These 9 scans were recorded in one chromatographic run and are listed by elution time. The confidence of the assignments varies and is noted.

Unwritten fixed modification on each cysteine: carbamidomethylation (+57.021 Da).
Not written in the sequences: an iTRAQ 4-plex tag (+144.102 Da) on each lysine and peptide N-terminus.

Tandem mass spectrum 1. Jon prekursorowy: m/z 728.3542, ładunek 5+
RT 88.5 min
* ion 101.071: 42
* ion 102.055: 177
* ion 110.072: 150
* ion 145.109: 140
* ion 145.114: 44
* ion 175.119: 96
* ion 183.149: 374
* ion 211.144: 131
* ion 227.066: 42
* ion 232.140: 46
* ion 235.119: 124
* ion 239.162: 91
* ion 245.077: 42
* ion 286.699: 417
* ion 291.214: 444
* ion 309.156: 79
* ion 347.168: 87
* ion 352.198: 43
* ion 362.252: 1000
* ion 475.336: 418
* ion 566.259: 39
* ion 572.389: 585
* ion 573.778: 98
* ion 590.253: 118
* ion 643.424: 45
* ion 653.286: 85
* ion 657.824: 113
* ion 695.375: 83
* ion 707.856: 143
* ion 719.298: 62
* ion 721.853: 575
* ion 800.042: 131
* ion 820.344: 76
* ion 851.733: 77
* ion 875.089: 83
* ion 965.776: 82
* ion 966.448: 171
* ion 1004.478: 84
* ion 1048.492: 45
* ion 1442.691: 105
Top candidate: SDNEETLGRPAQPPNAGESPHS[+79.9663]PGVEDAPIAK selected as M+2 (60%); SDNEETLGRPAQPPNAGES[+79.9663]PHSPGVEDAPIAK selected as M+2 (30%)
Measured neutral mass: 3636.735 Da (M+2 peak)
Assignments under the best match:
- 101.071: imm Q
- 102.055: imm E
- 110.072: imm H
- 145.109: intact tag
- 183.149: int(PI-CO)
- 211.144: int(PI)
- 227.066: int(ED-H2O)
- 232.140: b1
- 235.119: int(PH)
- 245.077: int(ED)
- 286.699: y4^2
- 291.214: y1
- 309.156: int(PPN)
- 347.168: b2
- 362.252: y2
- 475.336: y3
- 566.259: int(PPNAGE)
- 572.389: y4
- 573.778: b9^2
- 590.253: b4
- 643.424: y5
- 657.824: b11^2
- 719.298: b5
- 721.853: b12^2
- 820.344: b6
- 1004.478: b18^2
- 1442.691: b12

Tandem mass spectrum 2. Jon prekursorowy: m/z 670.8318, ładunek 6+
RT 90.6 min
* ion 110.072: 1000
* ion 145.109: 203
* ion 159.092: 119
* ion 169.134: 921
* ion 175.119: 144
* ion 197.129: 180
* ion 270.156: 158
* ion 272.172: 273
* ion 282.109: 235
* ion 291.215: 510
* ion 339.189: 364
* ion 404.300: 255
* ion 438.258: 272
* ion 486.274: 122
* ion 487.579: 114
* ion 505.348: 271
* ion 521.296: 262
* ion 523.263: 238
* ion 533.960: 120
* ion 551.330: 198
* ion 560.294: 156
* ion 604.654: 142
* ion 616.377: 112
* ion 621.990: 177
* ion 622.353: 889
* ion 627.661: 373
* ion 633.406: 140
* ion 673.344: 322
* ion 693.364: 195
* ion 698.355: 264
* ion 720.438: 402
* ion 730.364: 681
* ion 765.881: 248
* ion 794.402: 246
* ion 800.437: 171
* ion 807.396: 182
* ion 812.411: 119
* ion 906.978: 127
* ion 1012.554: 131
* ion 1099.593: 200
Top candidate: GHVTWSLHGPENAT[+79.9663]PVPDSPDGKSPDNHSQTLK selected as M+2 (75%); GHVTWSLHGPENATPVPDS[+79.9663]PDGKSPDNHSQTLK selected as M+2 (20%)
Measured neutral mass: 4018.947 Da (M+2 peak)
Assignments under the best match:
- 110.072: imm H
- 145.109: intact tag
- 159.092: imm W
- 169.134: int(PV-CO)
- 197.129: int(PV)
- 270.156: b4^2
- 291.215: y1
- 339.189: b2
- 404.300: y2
- 438.258: b3
- 486.274: y7^2
- 505.348: y3
- 521.296: b4-H2O
- 533.960: y12^3
- 560.294: b9^2
- 604.654: y14^3
- 616.377: y4-NH3
- 633.406: y4
- 673.344: b11^2
- 720.438: y5
- 730.364: b12^2
- 765.881: b13^2
- 794.402: b6-H2O
- 800.437: y12^2
- 807.396: b14-H3PO4^2
- 812.411: b6

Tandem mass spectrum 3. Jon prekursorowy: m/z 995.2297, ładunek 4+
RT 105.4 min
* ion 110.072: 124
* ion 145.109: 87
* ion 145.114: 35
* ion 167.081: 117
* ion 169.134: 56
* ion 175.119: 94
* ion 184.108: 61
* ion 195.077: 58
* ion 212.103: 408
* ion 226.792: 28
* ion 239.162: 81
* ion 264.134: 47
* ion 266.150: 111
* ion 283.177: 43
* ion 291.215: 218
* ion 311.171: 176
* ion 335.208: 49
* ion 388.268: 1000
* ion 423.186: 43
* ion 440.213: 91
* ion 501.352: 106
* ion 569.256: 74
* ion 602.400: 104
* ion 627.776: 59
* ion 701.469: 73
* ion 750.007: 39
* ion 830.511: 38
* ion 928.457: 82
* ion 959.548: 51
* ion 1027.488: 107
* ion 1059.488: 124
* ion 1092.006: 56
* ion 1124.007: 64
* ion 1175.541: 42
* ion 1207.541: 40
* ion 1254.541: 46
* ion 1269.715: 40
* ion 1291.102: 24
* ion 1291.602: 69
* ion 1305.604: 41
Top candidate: GHREEEQEDLTKDM[+15.9949]DEPS[+79.9663]PVPNVEEVTLPK selected as M+2 (90%)
Mods: oxidation on M14 and phosphorylation on S18
Share of listed intensity explained: 72%
Measured neutral mass: 3976.890 Da (M+2 peak)
Stretches of unproven order: G1-D9, L10-D13, M14-D15, P17-V20, P21-V23
Assignments:
- 110.072: imm H
- 145.109: intact tag
- 184.108: int(PN-CO)
- 212.103: int(PN)
- 291.215: y1
- 311.171: int(VPN)
- 388.268: y2
- 440.213: int(PNVE)
- 501.352: y3
- 569.256: int(PNVEE)
- 602.400: y4
- 627.776: b9^2
- 701.469: y5
- 830.511: y6
- 928.457: b13^2
- 959.548: y7
- 1059.488: b15^2
- 1124.007: b16^2
- 1254.541: b9
- 1269.715: y10

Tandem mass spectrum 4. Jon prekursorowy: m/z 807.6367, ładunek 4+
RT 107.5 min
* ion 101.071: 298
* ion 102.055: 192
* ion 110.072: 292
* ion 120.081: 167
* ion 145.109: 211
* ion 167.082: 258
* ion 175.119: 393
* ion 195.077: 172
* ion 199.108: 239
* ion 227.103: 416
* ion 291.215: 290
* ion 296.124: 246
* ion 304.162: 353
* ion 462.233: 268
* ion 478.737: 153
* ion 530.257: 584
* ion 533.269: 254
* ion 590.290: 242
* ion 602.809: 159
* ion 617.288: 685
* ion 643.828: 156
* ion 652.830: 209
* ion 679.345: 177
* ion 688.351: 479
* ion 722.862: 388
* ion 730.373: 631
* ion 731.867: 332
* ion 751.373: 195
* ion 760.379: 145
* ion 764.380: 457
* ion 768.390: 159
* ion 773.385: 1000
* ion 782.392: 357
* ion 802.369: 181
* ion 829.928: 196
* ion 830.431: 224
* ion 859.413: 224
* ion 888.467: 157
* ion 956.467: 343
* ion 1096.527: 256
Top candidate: TSEAGPDKETASTLVQEAS[+79.9663]PELSPEER selected as M+1 (95%)
Mods: phosphorylation on S19
Share of listed intensity explained: 79%
Measured neutral mass: 3226.518 Da (M+1 peak)
Stretches of unproven order: T1-E3, P6-D7, K8-T10, L14-V15, Q16-S19, P24-E25
Assignments:
- 101.071: imm Q
- 102.055: imm E
- 145.109: intact tag
- 175.119: y1
- 199.108: int(PE-CO)
- 227.103: int(PE)
- 304.162: y2
- 462.233: b3
- 478.737: y8^2
- 530.257: y4
- 533.269: b4
- 590.290: b5
- 617.288: y5
- 643.828: b10-H2O^2
- 652.830: b10^2
- 679.345: b11-H2O^2
- 688.351: b11^2
- 722.862: b12-H2O^2
- 730.373: y6
- 731.867: b12^2
- 773.385: b13-H2O^2
- 782.392: b13^2
- 802.369: b7
- 829.928: b14-H2O^2
- 830.431: b14-H2O^2 isotope
- 859.413: y7
- 888.467: b15^2
- 956.467: y8
- 1096.527: y10-H3PO4

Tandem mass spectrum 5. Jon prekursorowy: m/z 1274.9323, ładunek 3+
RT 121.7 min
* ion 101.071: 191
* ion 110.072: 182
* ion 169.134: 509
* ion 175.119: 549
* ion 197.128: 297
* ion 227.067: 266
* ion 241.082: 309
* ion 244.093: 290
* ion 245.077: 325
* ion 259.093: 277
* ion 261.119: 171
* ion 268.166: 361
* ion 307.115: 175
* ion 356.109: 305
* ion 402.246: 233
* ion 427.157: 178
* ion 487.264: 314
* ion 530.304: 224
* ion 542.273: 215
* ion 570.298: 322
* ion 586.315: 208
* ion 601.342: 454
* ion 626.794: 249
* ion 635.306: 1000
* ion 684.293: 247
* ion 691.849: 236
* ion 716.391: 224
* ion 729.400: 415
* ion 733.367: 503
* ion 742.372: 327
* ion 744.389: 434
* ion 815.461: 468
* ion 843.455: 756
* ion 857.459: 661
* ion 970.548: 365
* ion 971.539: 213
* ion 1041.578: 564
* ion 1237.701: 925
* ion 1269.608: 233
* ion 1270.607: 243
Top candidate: RGNNSAVGS[+79.9663]NADLTIEEDEEEEPVALQQAQQVR selected as M+2 (99%)
Mods: phosphorylation on S9
Share of listed intensity explained: 80%
Measured neutral mass: 3821.775 Da (M+2 peak)
Stretches of unproven order: R1-N4, S5-A6, G8-D12, L13-E22, P23-V24, Q31-V32
Assignments:
- 101.071: imm Q
- 169.134: int(PV-CO)
- 175.119: y1
- 197.128: int(PV)
- 227.067: int(ED-H2O)
- 241.082: int(EE-H2O)
- 245.077: int(ED)
- 259.093: int(EE)
- 268.166: int(PVA)
- 402.246: y3
- 530.304: y4
- 542.273: b10-H3PO4^2
- 586.315: b4
- 601.342: y5
- 635.306: b12-H3PO4^2
- 684.293: b12^2
- 691.849: b13-H3PO4^2
- 716.391: a6
- 729.400: y6
- 742.372: b14-H3PO4^2
- 744.389: b6
- 815.461: a7
- 843.455: b7
- 857.459: y7
- 970.548: y8
- 1041.578: y9
- 1237.701: y11
- 1269.608: b12-H3PO4
- 1270.607: b12-H3PO4 isotope

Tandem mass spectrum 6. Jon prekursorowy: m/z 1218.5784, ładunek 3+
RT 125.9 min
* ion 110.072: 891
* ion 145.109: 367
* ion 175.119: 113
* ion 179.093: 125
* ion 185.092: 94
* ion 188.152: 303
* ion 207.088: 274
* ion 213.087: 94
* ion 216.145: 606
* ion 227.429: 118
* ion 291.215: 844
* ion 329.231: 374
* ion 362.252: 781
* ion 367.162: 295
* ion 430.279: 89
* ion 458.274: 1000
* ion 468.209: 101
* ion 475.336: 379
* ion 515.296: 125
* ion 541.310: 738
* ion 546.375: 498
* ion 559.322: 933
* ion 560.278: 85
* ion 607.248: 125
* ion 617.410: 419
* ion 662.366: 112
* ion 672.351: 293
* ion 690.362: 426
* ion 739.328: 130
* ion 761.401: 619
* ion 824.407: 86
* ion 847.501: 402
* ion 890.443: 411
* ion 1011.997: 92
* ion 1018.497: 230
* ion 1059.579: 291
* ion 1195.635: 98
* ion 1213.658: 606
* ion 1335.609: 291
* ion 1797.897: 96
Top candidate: ALETMAEQTTDVVHS[+79.9663]PSTDTTPGPDTEAALAK selected as M+1 (45%); ALETMAEQTTDVVHSPSTDTT[+79.9663]PGPDTEAALAK selected as M+1 (30%); ALETMAEQTTDVVHSPS[+79.9663]TDTTPGPDTEAALAK selected as M+1 (10%); ALETMAEQTTDVVHSPSTDT[+79.9663]TPGPDTEAALAK selected as M+1 (5%)
Measured neutral mass: 3652.713 Da (M+1 peak)
Assignments under the best match:
- 110.072: imm H
- 145.109: intact tag
- 185.092: int(PS)
- 188.152: a1
- 213.087: int(PD)
- 216.145: b1
- 291.215: y1
- 329.231: b2
- 362.252: y2
- 367.162: int(PGPD)
- 430.279: a3
- 458.274: b3
- 468.209: int(PGPDT)
- 475.336: y3
- 541.310: b4-H2O
- 546.375: y4
- 559.322: b4
- 617.410: y5
- 662.366: a5
- 672.351: b5-H2O
- 690.362: b5
- 761.401: b6
- 847.501: y7
- 890.443: b7
- 1018.497: b8
- 1059.579: y9
- 1195.635: y11-H2O
- 1213.658: y11
- 1797.897: y17-H2O

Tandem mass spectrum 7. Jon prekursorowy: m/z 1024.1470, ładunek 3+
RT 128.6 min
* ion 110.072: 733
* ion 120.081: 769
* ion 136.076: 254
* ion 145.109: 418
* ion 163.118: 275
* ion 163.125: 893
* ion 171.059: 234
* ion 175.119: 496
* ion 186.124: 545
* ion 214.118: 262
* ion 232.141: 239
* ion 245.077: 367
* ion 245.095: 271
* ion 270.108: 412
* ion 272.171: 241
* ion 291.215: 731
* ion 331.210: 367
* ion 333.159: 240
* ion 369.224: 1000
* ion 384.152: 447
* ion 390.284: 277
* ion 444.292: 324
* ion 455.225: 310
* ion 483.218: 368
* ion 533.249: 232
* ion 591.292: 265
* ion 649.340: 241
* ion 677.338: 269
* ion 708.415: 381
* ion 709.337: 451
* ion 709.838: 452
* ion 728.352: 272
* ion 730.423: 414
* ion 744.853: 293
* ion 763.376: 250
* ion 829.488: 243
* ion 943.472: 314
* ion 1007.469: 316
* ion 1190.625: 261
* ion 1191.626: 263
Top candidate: SVLTAGGVSGEELDENYVPM[+15.9949]NPNS[+79.9663]PPR selected as M+1 (85%)
Mods: oxidation on M20 and phosphorylation on S24
Share of listed intensity explained: 33%
Measured neutral mass: 3069.419 Da (M+1 peak)
Stretches of unproven order: T4-G7, S9-S24
Assignments:
- 136.076: imm Y
- 145.109: intact tag
- 175.119: y1
- 214.118: int(GGV)
- 232.141: b1
- 272.171: y2
- 331.210: b2
- 369.224: y3
- 444.292: b3
- 649.340: y6-H3PO4
- 730.423: b7
- 763.376: y7-H3PO4
- 829.488: b8
- 1007.469: y9-H3PO4

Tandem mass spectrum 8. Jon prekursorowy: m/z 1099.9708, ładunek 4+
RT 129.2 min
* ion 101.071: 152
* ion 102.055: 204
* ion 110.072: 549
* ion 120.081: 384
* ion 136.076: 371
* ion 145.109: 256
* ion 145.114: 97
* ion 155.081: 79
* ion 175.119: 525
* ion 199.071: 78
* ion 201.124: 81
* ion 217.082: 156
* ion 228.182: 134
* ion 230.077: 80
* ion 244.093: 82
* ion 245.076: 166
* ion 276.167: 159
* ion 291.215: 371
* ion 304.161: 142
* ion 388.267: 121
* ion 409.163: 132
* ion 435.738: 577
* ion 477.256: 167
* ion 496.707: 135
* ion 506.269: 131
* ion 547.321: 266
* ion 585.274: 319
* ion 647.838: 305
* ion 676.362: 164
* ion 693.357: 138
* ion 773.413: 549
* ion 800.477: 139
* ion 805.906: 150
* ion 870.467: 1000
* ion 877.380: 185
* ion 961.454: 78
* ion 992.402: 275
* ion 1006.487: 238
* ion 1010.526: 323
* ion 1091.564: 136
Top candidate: HTSDYEDTDTEGGAYTDQELDETLNDEVGT[+79.9663]PPESAITR selected as M+1 (85%)
Mods: phosphorylation on T30
Share of listed intensity explained: 70%
Measured neutral mass: 4395.854 Da (M+1 peak)
Stretches of unproven order: H1-D4, Y5-E6, T8-T30, S34-I36
Assignments:
- 101.071: imm Q
- 102.055: imm E
- 110.072: imm H
- 136.076: imm Y
- 145.109: intact tag
- 175.119: y1
- 199.071: int(DT-H2O)
- 217.082: int(DT)
- 230.077: int(ND)
- 244.093: int(DQ)
- 245.076: int(ED)
- 276.167: y2
- 435.738: y8^2
- 477.256: y9-H3PO4^2
- 496.707: b7^2
- 547.321: y5
- 585.274: b4
- 676.362: y6
- 773.413: y7
- 870.467: y8
- 877.380: b6
- 992.402: b7
- 1010.526: y10-H3PO4

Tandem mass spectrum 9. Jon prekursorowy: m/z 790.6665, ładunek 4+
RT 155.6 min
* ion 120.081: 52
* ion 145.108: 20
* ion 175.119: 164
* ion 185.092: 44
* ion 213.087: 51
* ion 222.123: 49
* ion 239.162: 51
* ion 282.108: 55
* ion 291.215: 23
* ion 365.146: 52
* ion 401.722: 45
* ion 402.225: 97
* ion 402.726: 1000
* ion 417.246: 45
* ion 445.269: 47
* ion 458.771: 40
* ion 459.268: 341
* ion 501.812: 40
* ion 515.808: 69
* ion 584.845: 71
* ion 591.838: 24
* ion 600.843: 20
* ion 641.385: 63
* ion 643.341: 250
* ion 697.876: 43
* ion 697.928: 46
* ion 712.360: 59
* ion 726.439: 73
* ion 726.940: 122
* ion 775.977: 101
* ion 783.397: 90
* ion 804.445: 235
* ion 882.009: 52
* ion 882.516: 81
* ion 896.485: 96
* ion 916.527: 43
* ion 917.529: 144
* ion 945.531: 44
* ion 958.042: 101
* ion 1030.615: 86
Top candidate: AKNSDLLTS[+79.9663]PDVGLLKLAS[+79.9663]PELER selected as M+1 (90%); AKNSDLLT[+79.9663]SPDVGLLKLAS[+79.9663]PELER selected as M+1 (5%)
Mods: phosphorylation on S9 and phosphorylation on S19
Share of listed intensity explained: 80%
Measured neutral mass: 3158.637 Da (M+1 peak)
Stretches of unproven order: A1-D5, T8-S19, P20-E21, L22-E23
Assignments under the best match:
- 145.108: intact tag
- 175.119: y1
- 185.092: int(PD-CO)
- 213.087: int(PD)
- 402.726: b5^2
- 417.246: y3
- 459.268: b6^2
- 515.808: b7^2
- 584.845: y9-H3PO4^2
- 600.843: b9-H3PO4^2
- 641.385: y10-H3PO4^2
- 643.341: y5
- 697.928: y11-H3PO4^2
- 712.360: y6-H3PO4
- 726.439: y12-H3PO4^2
- 726.940: y12-H3PO4^2 isotope
- 775.977: y13-H3PO4^2
- 783.397: y7-H3PO4
- 804.445: b5
- 882.009: y15-H3PO4^2
- 882.516: y15-H3PO4^2 isotope
- 896.485: y8-H3PO4
- 917.529: b6
- 1030.615: b7

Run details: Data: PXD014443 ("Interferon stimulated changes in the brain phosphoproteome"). The material is from Mus musculus. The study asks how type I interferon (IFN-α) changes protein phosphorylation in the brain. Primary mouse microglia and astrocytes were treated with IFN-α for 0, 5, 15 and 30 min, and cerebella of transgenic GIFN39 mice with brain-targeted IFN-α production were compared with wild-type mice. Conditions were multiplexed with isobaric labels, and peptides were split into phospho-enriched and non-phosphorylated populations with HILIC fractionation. The sample: material: primary astrocytes; extract: singly phosphorylated peptides; fraction: 2. Enzyme: trypsin. The peptides were measured on Q Exactive.